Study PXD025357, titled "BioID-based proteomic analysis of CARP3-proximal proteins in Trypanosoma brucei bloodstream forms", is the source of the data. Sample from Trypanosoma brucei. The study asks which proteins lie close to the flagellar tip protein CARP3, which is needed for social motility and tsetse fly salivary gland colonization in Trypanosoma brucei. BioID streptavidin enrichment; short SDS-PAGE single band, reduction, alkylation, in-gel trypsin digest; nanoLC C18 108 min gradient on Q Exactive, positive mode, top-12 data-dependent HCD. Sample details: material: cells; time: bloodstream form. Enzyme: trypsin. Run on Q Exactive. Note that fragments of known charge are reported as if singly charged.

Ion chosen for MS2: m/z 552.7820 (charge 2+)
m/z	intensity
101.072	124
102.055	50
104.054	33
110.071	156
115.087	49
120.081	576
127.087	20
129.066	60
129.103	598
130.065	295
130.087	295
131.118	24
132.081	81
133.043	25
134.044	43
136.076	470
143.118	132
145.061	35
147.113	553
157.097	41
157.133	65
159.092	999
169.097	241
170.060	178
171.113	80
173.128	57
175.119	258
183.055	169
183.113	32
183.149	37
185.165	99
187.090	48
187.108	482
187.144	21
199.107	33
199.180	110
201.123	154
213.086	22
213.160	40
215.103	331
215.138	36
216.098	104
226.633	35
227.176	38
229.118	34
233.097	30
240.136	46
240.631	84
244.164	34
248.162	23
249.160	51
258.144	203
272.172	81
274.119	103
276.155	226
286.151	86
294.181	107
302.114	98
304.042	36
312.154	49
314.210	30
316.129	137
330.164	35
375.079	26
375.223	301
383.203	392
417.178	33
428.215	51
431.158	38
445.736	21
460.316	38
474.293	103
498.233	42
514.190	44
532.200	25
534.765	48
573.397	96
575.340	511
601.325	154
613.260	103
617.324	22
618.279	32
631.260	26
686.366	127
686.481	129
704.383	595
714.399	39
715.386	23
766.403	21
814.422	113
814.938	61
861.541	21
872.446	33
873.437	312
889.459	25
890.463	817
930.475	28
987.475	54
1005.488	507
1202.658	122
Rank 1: VDWETVVEK
Confidence in the match: 99%
Close rivals: none close
Elemental formula: C50H77N11O17 | Mass error: -0.4 ppm | Species: Trypanosoma brucei
Annotated peaks: immonium E = 102.055 | y1-H2O = 129.103 | y1-NH3 = 130.087 | y1 = 147.113 | immonium W = 159.092 | TV-CO internal = 173.128 | TV-H2O internal = 183.113 | a2 = 187.108 | TV internal = 201.123 | b2 = 215.103 | VE internal = 229.118 | y2-H2O = 258.144 | DW-CO internal = 274.119 | y2 = 276.155 | DW internal = 302.114 | ETV-H2O internal = 312.154 | WE internal = 316.129 | ETV internal = 330.164 | y3 = 375.223 | WET internal = 417.178 | DWE internal = 431.158 | y7^2 = 445.736 | y4 = 474.293 | DWET internal = 532.200 | y5 = 575.340 | b5-H2O = 613.260 | y6-H2O = 686.366 | y6 = 704.383 | y7-H2O = 872.446 | y7-NH3 = 873.437 | y7 = 890.463 | y8-H2O = 987.475 | y8 = 1005.488